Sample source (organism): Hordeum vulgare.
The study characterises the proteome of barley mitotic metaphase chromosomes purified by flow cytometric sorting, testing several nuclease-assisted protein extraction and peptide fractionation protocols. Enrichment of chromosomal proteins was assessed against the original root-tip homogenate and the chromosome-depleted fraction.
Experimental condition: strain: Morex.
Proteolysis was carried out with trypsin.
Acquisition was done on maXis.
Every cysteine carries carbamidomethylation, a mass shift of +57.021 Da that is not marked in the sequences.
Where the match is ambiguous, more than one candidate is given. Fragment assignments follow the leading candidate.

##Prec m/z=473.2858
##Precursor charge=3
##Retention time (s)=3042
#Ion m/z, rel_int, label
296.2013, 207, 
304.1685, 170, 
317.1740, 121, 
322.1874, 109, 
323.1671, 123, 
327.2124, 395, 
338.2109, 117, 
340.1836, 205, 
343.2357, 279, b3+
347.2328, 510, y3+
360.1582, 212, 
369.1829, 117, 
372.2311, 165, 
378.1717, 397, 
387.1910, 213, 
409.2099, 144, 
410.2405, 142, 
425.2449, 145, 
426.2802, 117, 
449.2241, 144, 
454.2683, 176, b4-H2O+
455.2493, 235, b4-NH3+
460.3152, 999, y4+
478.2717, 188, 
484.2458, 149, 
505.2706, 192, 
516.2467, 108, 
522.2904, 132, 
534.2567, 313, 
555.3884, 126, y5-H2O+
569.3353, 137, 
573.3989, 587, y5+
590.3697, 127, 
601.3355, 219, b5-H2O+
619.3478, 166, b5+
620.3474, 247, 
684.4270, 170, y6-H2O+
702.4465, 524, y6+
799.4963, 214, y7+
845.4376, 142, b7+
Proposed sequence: LKTEFPELLSIK (prob. 99%)
PTMs: none
Chemical formula: C67H112N14O19
Monoisotopic mass: 1416.8228 Da
Precursor error: +9.0 ppm
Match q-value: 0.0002
Observed mass: 1416.836 Da